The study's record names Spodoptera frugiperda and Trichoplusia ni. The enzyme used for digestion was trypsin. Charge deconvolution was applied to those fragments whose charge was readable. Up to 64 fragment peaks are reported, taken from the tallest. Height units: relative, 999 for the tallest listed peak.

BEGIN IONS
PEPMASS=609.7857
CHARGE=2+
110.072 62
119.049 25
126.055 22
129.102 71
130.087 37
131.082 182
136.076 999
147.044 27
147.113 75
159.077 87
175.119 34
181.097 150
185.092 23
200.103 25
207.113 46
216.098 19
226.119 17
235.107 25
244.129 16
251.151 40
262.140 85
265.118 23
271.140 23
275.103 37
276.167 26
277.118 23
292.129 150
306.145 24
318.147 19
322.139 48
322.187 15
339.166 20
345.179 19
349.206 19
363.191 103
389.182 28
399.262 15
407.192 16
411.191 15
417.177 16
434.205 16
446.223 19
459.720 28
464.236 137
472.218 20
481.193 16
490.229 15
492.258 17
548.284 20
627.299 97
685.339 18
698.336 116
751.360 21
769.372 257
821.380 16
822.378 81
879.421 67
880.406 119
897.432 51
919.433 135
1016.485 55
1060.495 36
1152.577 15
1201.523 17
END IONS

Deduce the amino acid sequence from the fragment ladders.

At charge 2+, a precursor m/z of 609.7857 gives a neutral mass of 1217.557 Da.

Start at 19.018 (water plus a proton) and follow the y series from the C-terminus:
y1 147.113: +128.095 = K
y2 262.140: +115.027 = D
y3 363.191: +101.051 = T
y4 464.236: +101.045 = T
y5 627.299: +163.063 = Y
y6 698.336: +71.037 = A
y7 769.372: +71.036 = A
y8 897.432: +128.060 = Q
y9 1060.495: +163.063 = Y
Gap between the last y ion and the whole peptide (MH+): 158.07 = a gap that could be A + S, or G + T

b ladder as read from the N-terminus, with a proton (1.007) as the base:
b2 159.077: +158.070 = a gap that could be A + S, or G + T
b3 322.139: +163.062 = Y

Partial sequence: {158.070}YQAAYTTDK.

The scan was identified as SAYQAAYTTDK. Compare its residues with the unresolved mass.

158.070: SA, 158.069 by calculation
The peptide's calculated mass is 1217.556 Da.

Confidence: 0.99
Labelled peaks: y1-H2O at 129.102 | y1-NH3 at 130.087 | a2 at 131.082 | Y immonium at 136.076 | y1 at 147.113 | b2 at 159.077 | int QA at 200.103 | int AY-CO at 207.113 | int AY at 235.107 | y2-H2O at 244.129 | y2 at 262.140 | int YT at 265.118 | int QAA at 271.140 | int YQ at 292.129 | int AAY at 306.145 | b3 at 322.139 | y3-H2O at 345.179 | y3 at 363.191 | int AAYT at 407.192 | int AYQA at 434.205 | y4-H2O at 446.223 | y4 at 464.236 | int YTTD at 481.193 | y5 at 627.299 | y6 at 698.336 | y7-H2O at 751.360 | y7 at 769.372 | y8-H2O at 879.421 | y8-NH3 at 880.406 | y8 at 897.432 | y9 at 1060.495